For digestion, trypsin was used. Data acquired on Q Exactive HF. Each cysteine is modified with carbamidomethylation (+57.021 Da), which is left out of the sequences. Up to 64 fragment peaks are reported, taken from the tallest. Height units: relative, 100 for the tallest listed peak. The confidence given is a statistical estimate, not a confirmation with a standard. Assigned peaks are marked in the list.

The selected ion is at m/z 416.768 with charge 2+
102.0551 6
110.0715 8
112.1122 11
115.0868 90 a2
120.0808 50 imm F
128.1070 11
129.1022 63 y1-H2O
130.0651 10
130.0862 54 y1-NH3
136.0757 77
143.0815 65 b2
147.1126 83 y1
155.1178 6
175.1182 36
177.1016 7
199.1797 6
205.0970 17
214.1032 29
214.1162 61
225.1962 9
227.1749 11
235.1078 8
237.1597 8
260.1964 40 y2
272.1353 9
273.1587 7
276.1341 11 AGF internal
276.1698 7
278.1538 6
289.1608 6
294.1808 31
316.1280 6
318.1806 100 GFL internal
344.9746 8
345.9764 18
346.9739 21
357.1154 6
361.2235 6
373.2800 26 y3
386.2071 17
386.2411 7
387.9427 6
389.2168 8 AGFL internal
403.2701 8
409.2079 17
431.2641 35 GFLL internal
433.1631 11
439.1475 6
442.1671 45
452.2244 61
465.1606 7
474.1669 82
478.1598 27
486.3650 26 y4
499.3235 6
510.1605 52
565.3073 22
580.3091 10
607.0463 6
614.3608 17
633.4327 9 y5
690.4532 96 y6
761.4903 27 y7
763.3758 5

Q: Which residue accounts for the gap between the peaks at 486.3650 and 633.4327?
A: The peaks are 147.0677 apart, matching phenylalanine (F) with residue mass 147.0684.

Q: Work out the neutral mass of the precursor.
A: 831.521 Da, from (m/z − 1.00728) × 2.

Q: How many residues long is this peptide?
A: The peptide has 8 residues.

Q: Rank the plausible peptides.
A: AAGFLLLK 99%